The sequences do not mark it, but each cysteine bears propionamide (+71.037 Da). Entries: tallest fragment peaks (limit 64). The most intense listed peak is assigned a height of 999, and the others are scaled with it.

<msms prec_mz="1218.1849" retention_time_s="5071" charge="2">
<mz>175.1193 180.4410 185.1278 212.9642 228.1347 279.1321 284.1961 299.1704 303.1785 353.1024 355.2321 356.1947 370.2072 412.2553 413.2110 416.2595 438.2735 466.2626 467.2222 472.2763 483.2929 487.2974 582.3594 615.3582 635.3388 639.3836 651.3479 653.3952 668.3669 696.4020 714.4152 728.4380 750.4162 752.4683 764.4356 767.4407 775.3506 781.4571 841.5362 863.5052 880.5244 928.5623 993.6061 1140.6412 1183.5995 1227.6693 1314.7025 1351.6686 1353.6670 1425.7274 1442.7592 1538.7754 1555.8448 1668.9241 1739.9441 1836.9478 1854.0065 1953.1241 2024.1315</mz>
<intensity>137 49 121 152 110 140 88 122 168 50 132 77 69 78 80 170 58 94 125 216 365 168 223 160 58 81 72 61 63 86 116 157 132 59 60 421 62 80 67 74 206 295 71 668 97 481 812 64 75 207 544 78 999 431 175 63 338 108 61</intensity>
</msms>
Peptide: ALVQAVNAILQSSPDSLLQALQR (almost certain, 99%)
PTMs: none
Molecular formula: C106H183N31O34
Mass error: +0.4 ppm
Matched intensity: 81%
Cleavages seen: 20 of 22
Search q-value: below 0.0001
Source protein: Indoleamine 2,3-dioxygenase 2 (IDO2, E1BPE1)
Location: 184-206
Precursor neutral mass: 2434.355 Da
Stretches of unproven order: A1-L2, P14-D15
Assigned peaks: 1555.84 = y14; 1314.70 = y12; 1140.64 = y10; 1442.76 = y13; 1227.67 = y11; 1668.92 = y15; 767.44 = b8; 483.29 = b5; 1854.01 = y17; 928.56 = y8; 582.36 = b6; 1425.73 = y13-NH3; 880.52 = b9; 1739.94 = y16; 416.26 = y3; 487.30 = y4; 303.18 = y2; 615.36 = y5; 728.44 = y6; 175.12 = y1; 355.23 = internal-ILQ; 750.42 = b8-NH3; 299.17 = internal-VQA; 185.13 = b2; 228.13 = internal-VQ; 466.26 = b5-NH3; 284.20 = b3; 696.40 = b7; 413.21 = internal-QAVN; 412.26 = b4; 356.19 = internal-AVNA; 863.51 = b9-NH3; 993.61 = b10; 841.54 = y7; 2024.13 = y19

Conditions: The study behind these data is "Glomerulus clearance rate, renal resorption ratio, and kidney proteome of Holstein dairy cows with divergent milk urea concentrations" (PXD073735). This sample is of Bos taurus origin. Experimental condition: strain: German Holstein; material: kidney cortex and medulla; medium: total mixed ration, 15% crude protein. Enzyme used for proteolysis: trypsin. Instrument used: Q Exactive HF.